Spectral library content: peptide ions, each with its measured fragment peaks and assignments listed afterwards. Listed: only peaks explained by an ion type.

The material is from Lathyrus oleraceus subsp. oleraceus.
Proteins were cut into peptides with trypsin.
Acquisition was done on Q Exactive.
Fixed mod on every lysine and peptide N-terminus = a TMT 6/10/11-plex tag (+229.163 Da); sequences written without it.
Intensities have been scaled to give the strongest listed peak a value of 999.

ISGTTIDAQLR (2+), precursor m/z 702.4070
112.087	31	imm(R-NH3)
158.092	92	y1-NH3
175.119	272	y1
230.170	999	whole tag
271.176	88	y2-NH3
288.203	39	y2
315.130	32	internal DAQ
315.259	207	a1
330.166	32	internal TID
343.254	152	b1
399.235	34	y3-NH3
430.286	66	b2
560.360	32	a4
570.344	34	b4-H2O
585.299	29	y5-NH3
588.354	133	b4
602.326	32	y5
671.393	116	b5-H2O
689.402	232	b5
715.408	33	y6
774.490	31	a6
802.487	52	b6
917.514	300	b7
974.529	82	y9
988.557	57	b8
1061.562	176	y10
1116.612	32	b9
1403.802	292	p
Confidence in the match: very high